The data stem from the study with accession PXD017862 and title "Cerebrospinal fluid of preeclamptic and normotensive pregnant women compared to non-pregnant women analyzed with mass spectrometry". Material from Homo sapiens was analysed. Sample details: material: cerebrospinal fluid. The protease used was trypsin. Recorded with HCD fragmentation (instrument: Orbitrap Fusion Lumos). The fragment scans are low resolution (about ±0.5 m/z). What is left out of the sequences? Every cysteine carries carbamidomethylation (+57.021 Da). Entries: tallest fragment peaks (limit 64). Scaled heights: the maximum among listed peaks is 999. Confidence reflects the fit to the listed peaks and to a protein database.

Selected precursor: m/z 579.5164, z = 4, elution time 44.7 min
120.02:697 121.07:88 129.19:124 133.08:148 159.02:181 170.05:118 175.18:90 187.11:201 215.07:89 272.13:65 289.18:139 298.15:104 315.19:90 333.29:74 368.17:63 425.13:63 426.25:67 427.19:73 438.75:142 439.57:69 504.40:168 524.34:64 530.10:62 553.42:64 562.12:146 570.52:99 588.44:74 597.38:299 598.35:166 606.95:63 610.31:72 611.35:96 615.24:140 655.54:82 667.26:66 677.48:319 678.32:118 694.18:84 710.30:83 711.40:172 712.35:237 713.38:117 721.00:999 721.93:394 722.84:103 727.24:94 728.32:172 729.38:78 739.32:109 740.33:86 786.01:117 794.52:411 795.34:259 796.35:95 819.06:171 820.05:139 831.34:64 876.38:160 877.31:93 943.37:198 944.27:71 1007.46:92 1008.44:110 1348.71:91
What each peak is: 175.18 -> y1, 289.18 -> y2, 610.31 -> y5, 739.32 -> y6, 876.38 -> y7, 1007.46 -> y8, 504.40 -> y8²⁺, 677.48 -> y11²⁺, 721.00 -> y12²⁺, 794.52 -> y13²⁺, 530.10 -> y13³⁺, 315.19 -> b2, 615.24 -> b5, 728.32 -> b6, 272.13 -> y2-NH3, 588.44 -> y10-H2O²⁺, 298.15 -> b2-NH3, 427.19 -> b3-NH3, 597.38 -> y10²⁺ or b5-H2O, 710.30 -> b6-H2O or y18³⁺, 711.40 -> b12-H2O²⁺ or b6-NH3, 120.02 -> immonium F, 159.02 -> immonium W, 729.38 -> b6 13C, 877.31 -> y7 13C
Sequence: WQQ[+0.9840]GNIFSCSVMHEALHNR (70%); alternatively WQQGN[+0.9840]IFSCSVMHEALHNR (20%)
Protein's organism: Homo sapiens; Precursor neutral mass: 2314.036 Da